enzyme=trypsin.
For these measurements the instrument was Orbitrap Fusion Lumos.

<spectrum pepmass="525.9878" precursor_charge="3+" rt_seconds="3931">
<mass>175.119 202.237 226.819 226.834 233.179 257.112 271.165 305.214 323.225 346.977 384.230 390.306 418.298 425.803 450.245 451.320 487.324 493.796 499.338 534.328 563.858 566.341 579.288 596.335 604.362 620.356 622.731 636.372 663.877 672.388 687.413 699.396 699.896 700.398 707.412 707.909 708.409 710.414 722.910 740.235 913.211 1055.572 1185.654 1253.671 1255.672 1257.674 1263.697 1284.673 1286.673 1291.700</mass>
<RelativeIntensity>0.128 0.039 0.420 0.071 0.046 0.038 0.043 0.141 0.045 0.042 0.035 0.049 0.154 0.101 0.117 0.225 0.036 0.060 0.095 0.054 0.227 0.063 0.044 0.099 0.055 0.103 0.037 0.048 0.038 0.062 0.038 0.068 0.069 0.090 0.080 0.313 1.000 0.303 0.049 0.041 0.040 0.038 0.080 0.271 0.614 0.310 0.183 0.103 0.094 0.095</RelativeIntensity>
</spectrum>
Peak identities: 175.12: y1 | 305.21: cleaved tag | 390.31: a1 | 418.30: b1 | 425.80: b2++ | 450.25: y3 | 499.34: b3++ | 563.86: b4++ | 579.29: y4
Sequences that fit: {"[+304.2071]-LK[+304.2071]FEFQR": "high, 90%"}
Formula: C62[13C]14H120N14[15N]4O17
Theoretical neutral mass: 1574.9430 Da
Cleavages seen: 5 of 6